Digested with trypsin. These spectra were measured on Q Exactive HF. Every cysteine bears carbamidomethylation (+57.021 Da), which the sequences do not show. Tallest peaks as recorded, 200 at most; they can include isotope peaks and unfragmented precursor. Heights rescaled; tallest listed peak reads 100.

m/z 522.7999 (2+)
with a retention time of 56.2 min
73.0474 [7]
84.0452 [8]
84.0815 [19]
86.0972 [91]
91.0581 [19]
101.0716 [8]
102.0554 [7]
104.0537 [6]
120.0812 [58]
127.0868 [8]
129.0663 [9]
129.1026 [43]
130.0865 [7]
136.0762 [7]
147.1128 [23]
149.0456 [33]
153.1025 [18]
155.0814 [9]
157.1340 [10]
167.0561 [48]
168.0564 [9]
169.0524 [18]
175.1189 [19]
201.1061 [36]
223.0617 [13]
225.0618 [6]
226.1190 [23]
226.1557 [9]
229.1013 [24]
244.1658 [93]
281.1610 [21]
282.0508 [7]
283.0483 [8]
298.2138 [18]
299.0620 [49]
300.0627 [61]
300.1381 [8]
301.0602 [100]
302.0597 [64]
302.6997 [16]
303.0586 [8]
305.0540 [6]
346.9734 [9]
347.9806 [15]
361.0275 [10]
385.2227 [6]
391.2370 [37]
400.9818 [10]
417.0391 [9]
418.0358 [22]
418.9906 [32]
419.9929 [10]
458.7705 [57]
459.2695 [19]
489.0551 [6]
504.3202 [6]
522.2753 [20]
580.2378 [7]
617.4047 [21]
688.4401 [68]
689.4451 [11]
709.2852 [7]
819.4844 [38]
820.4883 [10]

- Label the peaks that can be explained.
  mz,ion
147.1128,y1
244.1658,y2
391.2370,y3
504.3202,y4
617.4047,y5
688.4401,y6
819.4844,y7
458.7705,y8^2
129.0663,b2
226.1190,b3
129.1026,y1-H2O
130.0865,y1-NH3
226.1557,y2-H2O
101.0716,a2
298.2138,int ALL
300.1381,int PMA
84.0815,imm. K-NH3
86.0972,imm. L/I
104.0537,imm. M
120.0812,imm. F
459.2695,y8^2 iso1
689.4451,y6 iso1
820.4883,y7 iso1

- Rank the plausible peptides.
  1. AGPMALLFPK [high]

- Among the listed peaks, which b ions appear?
  b2 and b3.

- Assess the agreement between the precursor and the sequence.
  The theoretical m/z is 522.7992, which gives an error of +1.4 ppm.